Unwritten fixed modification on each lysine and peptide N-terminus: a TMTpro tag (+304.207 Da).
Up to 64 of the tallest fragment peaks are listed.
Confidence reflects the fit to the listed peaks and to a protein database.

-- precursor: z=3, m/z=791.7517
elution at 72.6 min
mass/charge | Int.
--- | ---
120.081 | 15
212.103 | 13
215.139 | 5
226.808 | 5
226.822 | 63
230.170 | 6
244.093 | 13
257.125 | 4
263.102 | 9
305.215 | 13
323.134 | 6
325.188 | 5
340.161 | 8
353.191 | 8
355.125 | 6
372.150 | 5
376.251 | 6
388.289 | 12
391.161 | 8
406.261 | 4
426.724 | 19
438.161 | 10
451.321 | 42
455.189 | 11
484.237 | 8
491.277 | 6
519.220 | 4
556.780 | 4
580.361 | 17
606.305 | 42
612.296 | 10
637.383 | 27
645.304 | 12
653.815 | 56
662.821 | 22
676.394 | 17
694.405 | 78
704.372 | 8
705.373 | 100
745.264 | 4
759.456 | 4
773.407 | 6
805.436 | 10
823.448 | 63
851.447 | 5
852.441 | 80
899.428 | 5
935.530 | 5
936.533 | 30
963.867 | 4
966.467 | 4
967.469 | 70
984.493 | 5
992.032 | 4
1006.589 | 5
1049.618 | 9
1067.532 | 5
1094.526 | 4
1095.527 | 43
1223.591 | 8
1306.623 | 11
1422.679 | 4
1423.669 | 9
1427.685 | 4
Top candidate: ADDVFDQQTLIEGGEK
Estimated confidence: very high, 99%
Modifications: only the fixed ones
Intensity explained: 67%
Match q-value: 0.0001
Source protein: Bacterial surface antigen (Bd2495, Q6MKB1)
Species: Bdellovibrio bacteriovorus
Precursor neutral mass: 2372.233 Da
Stretches of unproven order: none
Annotation:
m/z 451.321: y1+
m/z 580.361: y2+
m/z 637.383: y3+
m/z 694.405: y4+
m/z 823.448: y5+
m/z 936.533: y6+
m/z 1049.618: y7+
m/z 376.251: b1+
m/z 491.277: b2+
m/z 606.305: b3+
m/z 705.373: b4+
m/z 852.441: b5+
m/z 967.469: b6+
m/z 1095.527: b7+
m/z 1223.591: b8+
m/z 676.394: y4-H2O+
m/z 805.436: y5-H2O+
m/z 1306.623: b9-H2O+
m/z 1067.532: a7+
m/z 215.139: int TL
m/z 244.093: int DQ
m/z 257.125: int QQ
m/z 263.102: int FD
m/z 372.150: int DQQ
m/z 391.161: int FDQ
m/z 519.220: int FDQQ
m/z 120.081: immonium F
m/z 305.215: whole tag

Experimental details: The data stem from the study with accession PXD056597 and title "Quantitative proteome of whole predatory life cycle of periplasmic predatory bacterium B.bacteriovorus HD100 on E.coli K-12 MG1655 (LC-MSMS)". The sample comes from Bdellovibrio bacteriovorus HD100. Sample details: strain: HD100 and K-12 MG1655; material: cell pellet; genotype: wild type; medium: Ca/HEPES buffer. Protein cleavage by trypsin. For these measurements the instrument was Orbitrap Fusion Lumos.